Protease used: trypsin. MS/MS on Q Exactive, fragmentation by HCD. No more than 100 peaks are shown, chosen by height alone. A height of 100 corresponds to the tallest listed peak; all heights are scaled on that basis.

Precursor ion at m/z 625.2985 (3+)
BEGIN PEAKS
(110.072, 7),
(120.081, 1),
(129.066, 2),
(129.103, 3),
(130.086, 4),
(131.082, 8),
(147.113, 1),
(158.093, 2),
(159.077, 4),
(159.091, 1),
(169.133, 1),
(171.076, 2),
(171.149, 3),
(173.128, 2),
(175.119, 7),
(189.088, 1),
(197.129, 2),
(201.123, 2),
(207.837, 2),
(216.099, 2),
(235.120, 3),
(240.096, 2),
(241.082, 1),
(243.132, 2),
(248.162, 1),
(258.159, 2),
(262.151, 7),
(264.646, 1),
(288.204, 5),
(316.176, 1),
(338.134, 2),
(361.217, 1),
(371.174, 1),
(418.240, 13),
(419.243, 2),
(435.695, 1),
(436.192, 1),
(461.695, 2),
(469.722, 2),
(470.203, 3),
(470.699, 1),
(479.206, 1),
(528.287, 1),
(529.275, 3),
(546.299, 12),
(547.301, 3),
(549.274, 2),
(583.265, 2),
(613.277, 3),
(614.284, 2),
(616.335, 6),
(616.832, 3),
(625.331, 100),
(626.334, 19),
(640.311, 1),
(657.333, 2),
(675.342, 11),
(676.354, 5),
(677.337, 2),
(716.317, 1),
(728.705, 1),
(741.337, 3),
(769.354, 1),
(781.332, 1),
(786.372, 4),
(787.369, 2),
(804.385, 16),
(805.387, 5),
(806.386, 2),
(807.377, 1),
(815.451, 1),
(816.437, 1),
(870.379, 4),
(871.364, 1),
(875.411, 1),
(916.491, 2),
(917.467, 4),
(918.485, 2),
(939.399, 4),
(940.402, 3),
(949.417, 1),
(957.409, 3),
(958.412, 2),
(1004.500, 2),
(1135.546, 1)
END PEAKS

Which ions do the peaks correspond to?
mz,ion
804.385,y7
418.240,y4
546.299,y5
675.342,y6
131.082,a2
175.119,y1
110.072,imm H
262.151,y2
805.387,y7 M+1
917.467,y8
159.077,b2
939.399,b9-H2O
870.379,b8
786.372,y7-H2O
957.409,b9
613.277,b6
470.203,b9-H2O 2+
529.275,y5-NH3
741.337,b7
547.301,y5 M+1
940.402,b9-H2O M+1
657.333,y6-H2O
806.386,y7 M+2
216.099,b3
419.243,y4 M+1
787.369,y7-H2O M+1
173.128,SL-CO internal
1004.500,y9
243.132,LE internal
158.093,y1-NH3
201.123,SL internal
614.284,b6 M+1
549.274,b6-CH4SO
129.066,AG internal
677.337,b7-CH4SO
958.412,b9 M+1
435.695,b8 2+
479.206,b9 2+
371.174,b7 2+
436.192,b5-CH4SO
361.217,y3
264.646,y5-H2O 2+
528.287,y5-H2O

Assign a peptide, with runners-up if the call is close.
SAGM[Oxidation]HLQESLEEQGVSR
Match confidence: confident, 99%

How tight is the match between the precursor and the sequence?
Referenced to the computed m/z of 625.2951, the error is +5.4 ppm.